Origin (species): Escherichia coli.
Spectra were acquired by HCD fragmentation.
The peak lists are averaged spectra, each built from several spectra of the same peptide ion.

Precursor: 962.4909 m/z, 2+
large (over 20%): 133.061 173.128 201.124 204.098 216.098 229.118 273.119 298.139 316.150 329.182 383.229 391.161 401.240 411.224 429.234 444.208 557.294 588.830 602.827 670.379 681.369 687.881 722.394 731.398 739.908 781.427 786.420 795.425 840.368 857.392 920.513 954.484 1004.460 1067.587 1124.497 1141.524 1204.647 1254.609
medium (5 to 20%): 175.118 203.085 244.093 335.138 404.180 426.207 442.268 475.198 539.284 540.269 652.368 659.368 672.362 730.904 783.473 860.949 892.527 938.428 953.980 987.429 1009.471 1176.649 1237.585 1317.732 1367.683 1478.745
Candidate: LDSLQLLHFHLGSQMAN
Reliability: 99%
Other contenders: none in contention
Modified residues: none
Molecular formula: C85H134N24O25S
Calculated monoisotopic mass: 1922.9673 Da
Share of listed intensity explained: 80%
Backbone bonds with an ion: 15 of 16
Protein match: Biosynthetic arginine decarboxylase (speA, P21170)
Protein positions: 263-279
Taxon: Escherichia coli
Residues whose order the peaks leave open: L1-D2
Fragment annotation: y1 133.061; a2 201.124; int MA 203.085; y2 204.098; int SQ 216.098; b2 229.118; int GSQ 273.119; b3-H2O 298.139; b3 316.150; int SLQ 329.182; y3 335.138; a4 401.240; b4-H2O 411.224; b4 429.234; int SLQL 442.268; int DSLQ 444.208; b5-H2O 539.284; b5-NH3 540.269; b5 557.294; b10 2+ 602.827; b6-H2O 652.368; b11 2+ 659.368; b6 670.379; b12 2+ 687.881; b13-H2O 2+ 722.394; b13 2+ 731.398; b14-H2O 2+ 786.420; b14 2+ 795.425; y8-NH3 840.368; y8 857.392; b15 2+ 860.949; a8 892.527; b8 920.513; p-NH3 2+ 953.980; p-NH3 2+ isotope 954.484; y9-NH3 987.429; y9 1004.460; b9 1067.587; y10-NH3 1124.497; y10 1141.524; a10 1176.649; b10 1204.647; y11-NH3 1237.585; y11 1254.609; b11 1317.732; y12 1367.683